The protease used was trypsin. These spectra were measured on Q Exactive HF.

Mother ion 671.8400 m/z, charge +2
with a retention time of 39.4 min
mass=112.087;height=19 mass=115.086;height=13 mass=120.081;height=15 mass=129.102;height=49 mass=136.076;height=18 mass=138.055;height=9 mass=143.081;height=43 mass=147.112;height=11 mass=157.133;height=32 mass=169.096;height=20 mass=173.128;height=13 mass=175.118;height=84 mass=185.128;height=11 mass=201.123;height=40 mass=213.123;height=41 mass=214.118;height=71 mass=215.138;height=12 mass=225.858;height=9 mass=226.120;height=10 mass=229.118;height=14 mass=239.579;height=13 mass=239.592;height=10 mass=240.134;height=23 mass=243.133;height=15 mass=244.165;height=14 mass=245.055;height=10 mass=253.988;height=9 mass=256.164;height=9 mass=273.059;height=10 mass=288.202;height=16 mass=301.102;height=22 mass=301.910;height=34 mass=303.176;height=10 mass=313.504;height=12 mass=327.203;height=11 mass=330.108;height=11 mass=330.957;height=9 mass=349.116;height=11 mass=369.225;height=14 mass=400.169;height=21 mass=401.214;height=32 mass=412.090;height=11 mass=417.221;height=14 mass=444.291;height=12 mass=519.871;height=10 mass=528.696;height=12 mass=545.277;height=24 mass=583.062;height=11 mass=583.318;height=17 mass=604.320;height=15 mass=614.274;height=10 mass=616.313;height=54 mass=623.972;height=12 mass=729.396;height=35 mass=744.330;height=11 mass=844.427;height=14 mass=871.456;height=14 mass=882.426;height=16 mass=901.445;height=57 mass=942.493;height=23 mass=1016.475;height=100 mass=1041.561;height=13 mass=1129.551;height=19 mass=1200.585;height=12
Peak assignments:
* 112.09 = immonium R-NH3
* 115.09 = a2
* 143.08 = b2
* 157.13 = int(AL-CO)
* 175.12 = y1
* 185.13 = int(AL)
* 201.12 = int(LN(deam)-CO)
* 214.12 = b3
* 229.12 = int(LN(deam))
* 256.16 = int(AAL)
* 303.18 = y2
* 327.20 = b4
* 417.22 = y3
* 545.28 = y4
* 614.27 = b7
* 616.31 = y5
* 729.40 = y6
* 844.43 = y7
* 901.45 = y8
* 1016.48 = y9
* 1129.55 = y10
* 1200.59 = y11
Sequence: AAALN(deam)GDIAQNQR - 99%
Calculated monoisotopic mass: 1341.6637 Da
Precursor error: +1.3 ppm
Share of listed intensity explained: 51%
Neutral mass: 1341.665 Da
Residues the ladder does not order: none